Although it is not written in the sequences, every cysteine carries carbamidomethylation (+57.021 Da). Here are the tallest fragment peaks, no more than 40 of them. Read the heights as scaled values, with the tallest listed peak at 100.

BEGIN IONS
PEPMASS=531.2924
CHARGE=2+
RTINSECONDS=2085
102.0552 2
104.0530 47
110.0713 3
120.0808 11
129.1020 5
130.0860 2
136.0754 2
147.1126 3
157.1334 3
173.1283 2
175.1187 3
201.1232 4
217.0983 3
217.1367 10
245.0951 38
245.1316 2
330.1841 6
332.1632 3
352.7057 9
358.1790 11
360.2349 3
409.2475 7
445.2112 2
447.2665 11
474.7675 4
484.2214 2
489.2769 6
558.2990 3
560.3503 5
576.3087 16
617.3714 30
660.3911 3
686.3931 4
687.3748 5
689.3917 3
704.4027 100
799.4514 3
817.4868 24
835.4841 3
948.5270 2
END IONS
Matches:
  (ac)-AMISGLSGRK (prob. 99%)
Elemental formula: C44H80N14O14S
Intensity explained: 85%
Cleavages seen: 8 of 9
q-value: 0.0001
Protein match: Myosin light chain kinase, smooth muscle (MYLK, Q15746)
Measured neutral mass: 1060.570 Da
Order taken from the database: G8-R9
Labelled peaks: 147.1126 y1+; 360.2349 y3+; 447.2665 y4+; 560.3503 y5+; 617.3714 y6+; 704.4027 y7+; 352.7057 y7++; 817.4868 y8+; 409.2475 y8++; 948.5270 y9+; 474.7675 y9++; 245.0951 b2+; 358.1790 b3+; 445.2112 b4+; 129.1020 y1-H2O+; 130.0860 y1-NH3+; 686.3931 y7-H2O+; 687.3748 y7-NH3+; 484.2214 b5-H2O+; 217.0983 a2+; 330.1841 a3+; 173.1283 internal-IS-CO; 201.1232 internal-IS; 217.1367 internal-MI-CO; 245.1316 internal-MI; 332.1632 internal-MIS; 104.0530 imm M

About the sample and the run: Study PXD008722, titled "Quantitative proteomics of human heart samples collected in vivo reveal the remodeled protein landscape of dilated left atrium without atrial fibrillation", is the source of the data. Source species: Homo sapiens. Sample details: material: right atrium biopsy; clinical group: mitral valve regurgitation; fraction: 4. The proteins underwent trypsin digestion. Fragmentation was carried out by HCD, with Q Exactive as the instrument.